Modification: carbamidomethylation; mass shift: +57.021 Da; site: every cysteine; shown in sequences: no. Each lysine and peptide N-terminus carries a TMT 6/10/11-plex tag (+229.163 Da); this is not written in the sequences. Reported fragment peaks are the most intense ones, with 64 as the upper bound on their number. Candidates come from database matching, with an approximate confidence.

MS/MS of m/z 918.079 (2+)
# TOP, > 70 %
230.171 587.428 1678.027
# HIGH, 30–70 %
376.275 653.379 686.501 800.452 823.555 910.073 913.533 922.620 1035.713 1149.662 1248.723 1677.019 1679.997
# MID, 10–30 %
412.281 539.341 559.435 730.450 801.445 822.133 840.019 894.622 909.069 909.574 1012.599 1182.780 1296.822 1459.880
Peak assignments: 376.275 -> y_1+; 539.341 -> y_2+; 653.379 -> y_3+; 800.452 -> y_4+; 913.533 -> y_5+; 1012.599 -> y_6+; 1149.662 -> y_7+; 1248.723 -> y_8+; 587.428 -> b_1+; 686.501 -> b_2+; 823.555 -> b_3+; 922.620 -> b_4+; 1035.713 -> b_5+; 1182.780 -> b_6+; 1296.822 -> b_7+; 1459.880 -> b_8+; 730.450 -> b_8++; 559.435 -> a_1+; 909.069 -> prec-H2O++; 909.574 -> prec-NH3++; 230.171 -> cleaved tag; 910.073 -> prec-NH3++ isotope
Match: KVHVIFNYK
Estimated probability: 99%
Lower-ranked matches: none found
Mods: only the fixed ones; Chemical formula: C80[13C]12H146N17[15N]3O18; Backbone bonds with an ion: 8 of 8; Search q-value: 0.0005; Source protein: Calreticulin (Calr, P14211); Protein positions: 143-151; Precursor neutral mass: 1834.143 Da

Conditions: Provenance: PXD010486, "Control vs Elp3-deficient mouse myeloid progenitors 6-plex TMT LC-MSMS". This sample is of Mus musculus origin. The peptides come from proteins digested with trypsin. Data were collected on Q Exactive.